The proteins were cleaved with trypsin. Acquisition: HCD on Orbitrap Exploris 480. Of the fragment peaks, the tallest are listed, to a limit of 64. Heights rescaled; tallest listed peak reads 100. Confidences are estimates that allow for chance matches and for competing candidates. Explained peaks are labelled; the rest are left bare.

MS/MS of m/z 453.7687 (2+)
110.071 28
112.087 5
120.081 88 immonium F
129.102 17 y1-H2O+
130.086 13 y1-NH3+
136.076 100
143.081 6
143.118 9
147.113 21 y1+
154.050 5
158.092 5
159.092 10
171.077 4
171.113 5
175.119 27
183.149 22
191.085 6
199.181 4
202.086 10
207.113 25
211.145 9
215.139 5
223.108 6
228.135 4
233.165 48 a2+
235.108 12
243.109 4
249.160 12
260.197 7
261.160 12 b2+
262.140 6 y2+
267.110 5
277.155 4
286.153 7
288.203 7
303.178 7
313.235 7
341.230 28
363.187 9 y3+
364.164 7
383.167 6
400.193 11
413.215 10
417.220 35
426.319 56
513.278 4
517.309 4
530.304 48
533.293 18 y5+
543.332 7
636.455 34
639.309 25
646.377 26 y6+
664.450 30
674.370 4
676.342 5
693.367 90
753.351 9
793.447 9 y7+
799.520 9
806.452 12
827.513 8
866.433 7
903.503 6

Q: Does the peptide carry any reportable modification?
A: No modifications to list.

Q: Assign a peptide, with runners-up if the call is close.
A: LFIGLTDK
Assignment confidence: 99%
Likely co-fragmented peptide: RLAIPIYLNQR/3 at m/z 452.94, with y1+ 175.119, y2+ 303.178, b3+ 341.230, y3+ 417.220, y4+ 530.304, b6+ 664.450, y5+ 693.367, y6+ 806.452, b7+ 827.513, y7+ 903.503